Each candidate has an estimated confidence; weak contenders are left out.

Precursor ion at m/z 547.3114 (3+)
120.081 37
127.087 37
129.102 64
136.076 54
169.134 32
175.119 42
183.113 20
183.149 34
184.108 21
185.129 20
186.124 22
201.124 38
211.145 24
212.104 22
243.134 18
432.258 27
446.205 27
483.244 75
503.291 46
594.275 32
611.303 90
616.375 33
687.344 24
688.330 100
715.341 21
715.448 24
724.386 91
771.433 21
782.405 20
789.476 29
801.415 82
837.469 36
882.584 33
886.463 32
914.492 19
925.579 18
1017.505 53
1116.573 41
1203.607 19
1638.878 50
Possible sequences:
1. VTASC[Carbamidomethyl]PVPIVIAGGK[Carbamyl]K - 40%
2. other - 60%
Measured neutral mass: 1638.912 Da
Peaks accounted for:
129.102: y1-18
183.113: b2-18
201.124: b2
432.258: y4
503.291: y5
616.375: y6
687.344: a7
715.341: b7
715.448: y7
925.579: y9

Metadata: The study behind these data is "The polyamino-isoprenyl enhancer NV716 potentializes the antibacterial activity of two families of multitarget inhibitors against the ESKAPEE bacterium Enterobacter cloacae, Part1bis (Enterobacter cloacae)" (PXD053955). The analysed material came from Enterobacter cloacae. The sample: strain: ATCC 23355; material: cell lysate; extract: streptavidin enrichment of click-labelled proteins. Protein cleavage by trypsin. Acquisition was done on Q Exactive Plus. Fragment m/z values are singly charged equivalents where a charge could be assigned, and as recorded otherwise.